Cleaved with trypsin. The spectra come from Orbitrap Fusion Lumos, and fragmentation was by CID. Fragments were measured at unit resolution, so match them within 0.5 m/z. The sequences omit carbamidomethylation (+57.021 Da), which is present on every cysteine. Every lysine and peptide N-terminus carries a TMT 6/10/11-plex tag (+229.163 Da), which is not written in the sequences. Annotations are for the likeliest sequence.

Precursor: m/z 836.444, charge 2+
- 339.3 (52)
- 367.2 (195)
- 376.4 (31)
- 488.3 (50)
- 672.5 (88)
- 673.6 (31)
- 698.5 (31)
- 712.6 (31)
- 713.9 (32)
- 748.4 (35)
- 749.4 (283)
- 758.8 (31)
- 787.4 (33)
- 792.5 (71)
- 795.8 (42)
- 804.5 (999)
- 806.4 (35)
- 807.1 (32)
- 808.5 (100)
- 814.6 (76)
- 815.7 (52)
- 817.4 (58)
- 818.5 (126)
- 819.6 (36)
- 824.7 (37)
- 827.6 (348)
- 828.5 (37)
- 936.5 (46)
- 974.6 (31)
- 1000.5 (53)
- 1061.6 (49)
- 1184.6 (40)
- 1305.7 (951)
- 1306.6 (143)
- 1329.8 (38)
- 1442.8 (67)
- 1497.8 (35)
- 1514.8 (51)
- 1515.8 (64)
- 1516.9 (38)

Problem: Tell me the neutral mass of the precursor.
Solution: Neutral mass: 1670.873 Da; formula: (m/z − 1.00728) × 2.

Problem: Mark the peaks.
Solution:
488.3: y4
974.6: y8
1061.6: y9
1305.7: y11
367.2: b1
698.5: b4
1184.6: b8
713.9: b10++
1497.8: b11
749.4: b11++
339.3: a1
817.4: a5
1306.6: y11 13C

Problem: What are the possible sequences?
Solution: HPFSFPLENQAR, 99%

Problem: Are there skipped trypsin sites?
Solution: No.

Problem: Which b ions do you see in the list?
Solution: b1, b4, b8, b10 and b11.

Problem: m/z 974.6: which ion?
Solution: For m/z 974.6, the assignment is y8: the last 8 residues (FPLENQAR), charge 1+.